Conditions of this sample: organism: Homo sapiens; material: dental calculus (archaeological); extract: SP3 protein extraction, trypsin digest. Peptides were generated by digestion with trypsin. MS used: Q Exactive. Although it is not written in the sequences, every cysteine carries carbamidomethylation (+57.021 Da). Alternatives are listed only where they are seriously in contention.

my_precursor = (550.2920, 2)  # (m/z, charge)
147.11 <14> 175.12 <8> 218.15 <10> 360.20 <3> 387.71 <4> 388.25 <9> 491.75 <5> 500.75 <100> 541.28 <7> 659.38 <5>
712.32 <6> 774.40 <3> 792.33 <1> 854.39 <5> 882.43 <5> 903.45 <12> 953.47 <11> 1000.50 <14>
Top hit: VPEDRDGLAK
P(correct): 99%
Formula: C46H78N14O17; Calculated monoisotopic mass: 1098.5669 Da; Precursor error: +2.3 ppm; Cleavages seen: 7 of 9; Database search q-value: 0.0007; Precursor neutral mass: 1098.569 Da
Interpreted peaks: y9²⁺ = 500.75, y1 = 147.11, y9 = 1000.50, y8 = 903.45, b9 = 953.47, y2 = 218.15, y4 = 388.25, p-H2O²⁺ = 541.28, b6 = 712.32, y9-H2O²⁺ = 491.75, b8 = 882.43, y6 = 659.38, y7²⁺ = 387.71, y7 = 774.40